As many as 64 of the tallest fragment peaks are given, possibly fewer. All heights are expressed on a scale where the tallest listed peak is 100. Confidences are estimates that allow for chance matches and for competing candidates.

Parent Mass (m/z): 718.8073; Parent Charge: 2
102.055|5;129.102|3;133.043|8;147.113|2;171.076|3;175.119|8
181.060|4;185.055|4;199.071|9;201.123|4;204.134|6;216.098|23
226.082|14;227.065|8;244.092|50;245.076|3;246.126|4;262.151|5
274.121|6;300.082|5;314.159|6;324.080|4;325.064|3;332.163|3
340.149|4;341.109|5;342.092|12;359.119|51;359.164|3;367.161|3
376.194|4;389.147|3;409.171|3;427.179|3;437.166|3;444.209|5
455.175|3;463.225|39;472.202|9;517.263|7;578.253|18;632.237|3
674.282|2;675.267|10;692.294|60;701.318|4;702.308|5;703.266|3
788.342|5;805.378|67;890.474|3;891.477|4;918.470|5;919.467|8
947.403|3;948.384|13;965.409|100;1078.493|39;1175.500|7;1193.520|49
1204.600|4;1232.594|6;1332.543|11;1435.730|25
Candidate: NEDLC[Carbamidomethyl]LNDSNSR
Match confidence: high
Modified residues: carbamidomethylation on C5; Chemical formula: C54H89N19O25S; Precursor error: +0.2 ppm; Matched intensity: 80%; Neutral mass: 1435.600 Da; Residues whose order the peaks leave open: N1-E2
Matched peaks: 175.12 is y(1), 262.15 is y(2), 376.19 is y(3), 463.23 is y(4), 578.25 is y(5), 692.29 is y(6), 805.38 is y(7), 965.41 is y(8), 1078.49 is y(9), 1193.52 is y(10), 244.09 is b(2), 359.12 is b(3), 472.20 is b(4), 632.24 is b(5), 359.16 is y(3)-NH3, 674.28 is y(6)-H2O, 675.27 is y(6)-NH3, 947.40 is y(8)-H2O, 948.38 is y(8)-NH3, 1175.50 is y(10)-H2O, 226.08 is b(2)-H2O, 227.07 is b(2)-NH3, 341.11 is b(3)-H2O, 342.09 is b(3)-NH3, 455.18 is b(4)-NH3, 216.10 is a(2), 444.21 is a(4), 245.08 is internal ED, 246.13 is internal LC[Carbamidomethyl]-CO, 274.12 is internal LC[Carbamidomethyl], 389.15 is internal DLC[Carbamidomethyl], 102.06 is E immonium, 133.04 is C(cam) immonium

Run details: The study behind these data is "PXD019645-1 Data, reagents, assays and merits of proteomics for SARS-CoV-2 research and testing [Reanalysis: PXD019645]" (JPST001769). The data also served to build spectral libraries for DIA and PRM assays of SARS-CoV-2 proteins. Proteins were digested with trypsin. Instrument for these spectra: Orbitrap Fusion Lumos.